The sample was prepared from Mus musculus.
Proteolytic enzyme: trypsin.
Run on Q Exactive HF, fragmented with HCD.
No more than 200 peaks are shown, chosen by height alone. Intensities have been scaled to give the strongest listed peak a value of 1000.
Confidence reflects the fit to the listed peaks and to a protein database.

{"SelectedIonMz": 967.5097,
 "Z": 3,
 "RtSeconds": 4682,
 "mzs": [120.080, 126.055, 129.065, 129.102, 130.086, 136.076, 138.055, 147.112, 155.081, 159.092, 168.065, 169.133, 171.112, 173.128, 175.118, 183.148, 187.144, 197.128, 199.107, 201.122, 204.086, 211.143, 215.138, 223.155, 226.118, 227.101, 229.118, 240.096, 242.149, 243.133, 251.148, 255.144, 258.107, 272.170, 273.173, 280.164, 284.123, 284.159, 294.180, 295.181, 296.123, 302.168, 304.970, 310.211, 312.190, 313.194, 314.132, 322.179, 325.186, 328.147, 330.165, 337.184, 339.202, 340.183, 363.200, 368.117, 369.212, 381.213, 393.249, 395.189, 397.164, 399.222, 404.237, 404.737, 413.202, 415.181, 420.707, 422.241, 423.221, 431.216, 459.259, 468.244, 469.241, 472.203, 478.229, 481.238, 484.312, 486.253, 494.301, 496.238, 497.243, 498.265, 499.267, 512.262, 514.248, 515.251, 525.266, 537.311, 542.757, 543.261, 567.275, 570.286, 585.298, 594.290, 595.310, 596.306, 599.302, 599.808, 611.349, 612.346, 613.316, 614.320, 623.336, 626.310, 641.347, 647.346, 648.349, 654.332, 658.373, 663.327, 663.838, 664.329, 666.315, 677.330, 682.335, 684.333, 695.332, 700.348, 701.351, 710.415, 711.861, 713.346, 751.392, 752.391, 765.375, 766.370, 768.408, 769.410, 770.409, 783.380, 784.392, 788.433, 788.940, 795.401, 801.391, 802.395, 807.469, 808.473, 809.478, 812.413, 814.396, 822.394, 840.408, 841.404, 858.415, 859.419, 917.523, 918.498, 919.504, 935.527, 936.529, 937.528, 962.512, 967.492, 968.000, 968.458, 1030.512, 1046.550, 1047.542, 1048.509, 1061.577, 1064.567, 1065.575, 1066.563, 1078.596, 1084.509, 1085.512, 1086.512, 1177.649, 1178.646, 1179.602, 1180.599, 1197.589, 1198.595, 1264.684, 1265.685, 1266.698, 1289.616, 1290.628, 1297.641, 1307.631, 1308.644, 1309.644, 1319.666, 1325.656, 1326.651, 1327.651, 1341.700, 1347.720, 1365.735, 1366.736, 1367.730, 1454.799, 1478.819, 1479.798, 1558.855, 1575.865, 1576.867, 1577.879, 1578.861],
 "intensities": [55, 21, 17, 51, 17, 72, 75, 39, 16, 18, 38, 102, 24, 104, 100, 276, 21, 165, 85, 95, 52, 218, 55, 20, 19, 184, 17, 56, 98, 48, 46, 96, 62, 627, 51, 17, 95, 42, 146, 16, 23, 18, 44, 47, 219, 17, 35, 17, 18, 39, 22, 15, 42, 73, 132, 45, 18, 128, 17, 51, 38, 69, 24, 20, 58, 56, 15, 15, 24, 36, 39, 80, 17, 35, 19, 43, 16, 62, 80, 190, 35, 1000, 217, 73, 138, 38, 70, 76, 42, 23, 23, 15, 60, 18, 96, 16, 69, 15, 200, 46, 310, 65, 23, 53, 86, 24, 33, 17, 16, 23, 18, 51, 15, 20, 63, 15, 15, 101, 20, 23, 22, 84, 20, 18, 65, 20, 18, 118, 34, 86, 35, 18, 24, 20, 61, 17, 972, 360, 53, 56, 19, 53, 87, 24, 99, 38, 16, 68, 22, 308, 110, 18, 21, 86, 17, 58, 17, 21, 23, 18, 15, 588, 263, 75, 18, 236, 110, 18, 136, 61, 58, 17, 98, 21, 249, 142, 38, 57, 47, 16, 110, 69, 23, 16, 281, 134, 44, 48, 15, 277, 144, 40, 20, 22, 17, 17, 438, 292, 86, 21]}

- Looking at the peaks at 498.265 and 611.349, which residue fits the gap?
  The residue mass of leucine or isoleucine (L/I) is 113.084, which matches the gap of 113.084.

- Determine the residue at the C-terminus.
  That is arginine (R).

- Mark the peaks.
  y1 +R at 175.118, y2 +P at 272.170, y4 +PE at 498.265, y5 +I at 611.349, y6 +V at 710.415, y7 +P at 807.469, y7(2+) at 404.237, y8 +Q at 935.527, y9 +E at 1064.567, y10 +I at 1177.649, y11 +S at 1264.684, y12 +T at 1365.735, y13 +L at 1478.819, y14 +P at 1575.865, y14(2+) at 788.433, b2 +TP at 199.107, b3 +E at 328.147, b4 +S at 415.181, b5 +V at 514.248, b6 +V at 613.316, b7 +S at 700.348, b8 +T at 801.391, b9 +G at 858.415, b11 +PE at 1084.509, b12 +L at 1197.589, b13 +Q at 1325.656, y2-NH3 at 255.144, y4-NH3 at 481.238, y8-H2O at 917.523, y8-NH3 at 918.498, y8-H2O(2+) at 459.259, y9-H2O at 1046.550, y9-NH3 at 1047.542, y12-H2O at 1347.720, b5-H2O at 496.238, b6-H2O at 595.310, b7-H2O at 682.335, b8-H2O at 783.380, b9-H2O at 840.408, b13-H2O at 1307.631, a2 at 171.112, a5 at 486.253, int(GP) at 155.081, int(PV-CO) at 169.133, int(SI-CO) at 173.128, int(PL-CO) at 183.148, int(LT-CO) at 187.144, int(PV) at 197.128, int(SI) at 201.122, int(PL) at 211.143, int(LT) at 215.138, int(QP) at 226.118, int(PE) at 227.101, int(EQ-H2O) at 240.096, int(LQ) at 242.149, int(EL) at 243.133, int(EQ) at 258.107, int(GPE) at 284.123, int(LTS-H2O) at 284.159, int(PLT-H2O) at 294.180, int(PES-H2O) at 296.123, int(LTS) at 302.168, int(PVI) at 310.211, int(PLT) at 312.190, int(PES) at 314.132, int(QPV) at 325.186, int(SIE) at 330.165, int(LQP) at 339.202, int(PEL) at 340.183, int(PLTS) at 399.222, int(PESV) at 413.202, int(PELQ) at 468.244, int(PESVVS) at 599.302, int(PLTSIE) at 641.347, y2 iso1 at 273.173, int(PLT-H2O) iso1 at 295.181, int(PLT) iso1 at 313.194, y7(2+) iso1 at 404.737, b5-H2O iso1 at 497.243, y4 iso1 at 499.267, b5 iso1 at 515.251, b6 iso1 at 614.320, b7 iso1 at 701.351, y14(2+) iso1 at 788.940, b8 iso1 at 802.395, y7 iso1 at 808.473, y7 iso2 at 809.478, b9-H2O iso1 at 841.404, b9 iso1 at 859.419, y8-NH3 iso1 at 919.504, y8 iso1 at 936.529, y8 iso2 at 937.528, y9 iso1 at 1065.575, b11 iso1 at 1085.512, b11 iso2 at 1086.512, y10 iso1 at 1178.646, b12 iso1 at 1198.595, y11 iso1 at 1265.685, y11 iso2 at 1266.698, b13-H2O iso1 at 1308.644, b13-H2O iso2 at 1309.644, b13 iso1 at 1326.651, b13 iso2 at 1327.651, y12 iso1 at 1366.736, y12 iso2 at 1367.730, y14 iso1 at 1576.867, y14 iso2 at 1577.879

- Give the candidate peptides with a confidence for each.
  TPESVVSTGPELQPLTSIEQPVIPEPR
Posterior probability: 0.99

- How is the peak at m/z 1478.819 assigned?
  mz=1478.819; ion=y13; description=the last 13 residues (LTSIEQPVIPEPR), charge 1+